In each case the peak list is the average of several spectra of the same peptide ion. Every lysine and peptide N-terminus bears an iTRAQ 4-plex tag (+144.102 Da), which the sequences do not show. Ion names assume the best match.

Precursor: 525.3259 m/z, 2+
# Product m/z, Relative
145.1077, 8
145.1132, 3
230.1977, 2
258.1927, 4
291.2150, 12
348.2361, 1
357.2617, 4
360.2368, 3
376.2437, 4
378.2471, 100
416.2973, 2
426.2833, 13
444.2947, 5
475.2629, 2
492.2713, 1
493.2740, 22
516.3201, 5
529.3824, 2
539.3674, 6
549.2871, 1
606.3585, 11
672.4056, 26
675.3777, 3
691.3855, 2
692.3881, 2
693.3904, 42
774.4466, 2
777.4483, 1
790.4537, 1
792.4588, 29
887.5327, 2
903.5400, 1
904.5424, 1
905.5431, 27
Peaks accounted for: 291.2150 [y1 +K]; 378.2471 [y2 +S]; 493.2740 [y3 +D]; 606.3585 [y4 +I]; 693.3904 [y5 +S]; 792.4588 [y6 +V]; 258.1927 [b1 +L]; 357.2617 [b2 +V]; 444.2947 [b3 +S]; 672.4056 [b5 +ID]; 360.2368 [y2-H2O]; 475.2629 [y3-H2O]; 675.3777 [y5-H2O]; 774.4466 [y6-H2O]; 426.2833 [b3-H2O]; 539.3674 [b4-H2O]; 230.1977 [a1]; 416.2973 [a3]; 516.3201 [precursor-H2O(2+)]; 145.1077 [tag ion]
Rank 1: LVSIDSK (prob. 99%)
Mods: only the fixed ones
Formula: C41[13C]6H84N10[15N]2O14
Calculated mass: 1048.6372 Da
Matched intensity: 86%
Backbone bonds with an ion: 6 of 6

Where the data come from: The sample material stems from Plasmodium falciparum. Fragmentation technique: HCD.